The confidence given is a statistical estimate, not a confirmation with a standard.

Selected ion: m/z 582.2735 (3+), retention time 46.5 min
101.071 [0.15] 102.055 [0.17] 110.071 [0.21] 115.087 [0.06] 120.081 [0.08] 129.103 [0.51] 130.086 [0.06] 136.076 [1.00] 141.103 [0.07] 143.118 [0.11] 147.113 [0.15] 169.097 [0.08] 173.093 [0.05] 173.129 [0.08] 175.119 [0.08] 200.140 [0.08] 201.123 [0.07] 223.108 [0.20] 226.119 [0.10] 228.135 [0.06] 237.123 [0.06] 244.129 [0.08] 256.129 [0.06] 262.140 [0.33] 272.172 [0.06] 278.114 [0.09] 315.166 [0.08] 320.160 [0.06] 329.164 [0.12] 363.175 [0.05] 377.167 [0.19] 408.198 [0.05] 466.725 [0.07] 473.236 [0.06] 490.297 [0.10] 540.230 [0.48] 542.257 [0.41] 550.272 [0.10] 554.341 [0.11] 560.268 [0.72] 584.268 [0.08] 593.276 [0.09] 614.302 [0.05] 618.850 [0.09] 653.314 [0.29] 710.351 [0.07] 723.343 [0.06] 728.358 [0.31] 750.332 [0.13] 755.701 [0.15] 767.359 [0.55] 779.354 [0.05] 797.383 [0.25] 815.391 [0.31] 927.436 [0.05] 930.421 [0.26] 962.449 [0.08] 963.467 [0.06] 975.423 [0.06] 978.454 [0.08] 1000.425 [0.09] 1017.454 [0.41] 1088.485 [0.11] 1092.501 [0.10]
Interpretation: KDTAGSPASYNLYDDK
ID confidence: 0.99
Molecular formula: C75H113N19O29
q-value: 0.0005
Observed mass: 1743.799 Da
Specificity: one end was not made by the enzyme
Order taken from the database: K1-D2, A4-G5
Peak labels: 129.103 = y_1-H2O, 130.086 = y_1-NH3, 136.076 = Y immonium, 141.103 = int(PA-CO), 147.113 = y_1, 169.097 = int(PA), 173.093 = b_3^2, 200.140 = int(NL-CO), 226.119 = b_2-H2O, 228.135 = int(NL), 237.123 = b_5^2, 244.129 = b_2, 256.129 = int(SPA), 262.140 = y_2, 278.114 = int(YN), 320.160 = b_7-H2O^2, 329.164 = b_7^2, 377.167 = y_3, 408.198 = b_9^2, 473.236 = b_5, 540.230 = y_4, 542.257 = b_6-H2O, 560.268 = b_6, 584.268 = y_10-H2O^2, 593.276 = y_10^2, 653.314 = y_5, 710.351 = b_8-H2O, 728.358 = b_8, 750.332 = y_6-NH3, 767.359 = y_6, 797.383 = b_9-H2O, 815.391 = b_9, 930.421 = y_7, 978.454 = b_10, 1000.425 = y_8-NH3, 1017.454 = y_8, 1088.485 = y_9, 1092.501 = b_11

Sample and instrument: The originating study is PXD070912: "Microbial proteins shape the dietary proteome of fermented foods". Sample conditions: material: tempeh; extract: SDS lysate, S-Trap tryptic peptides. Digest: trypsin. The peptide ions were fragmented by HCD; the mass spectrometer was Orbitrap Exploris 480.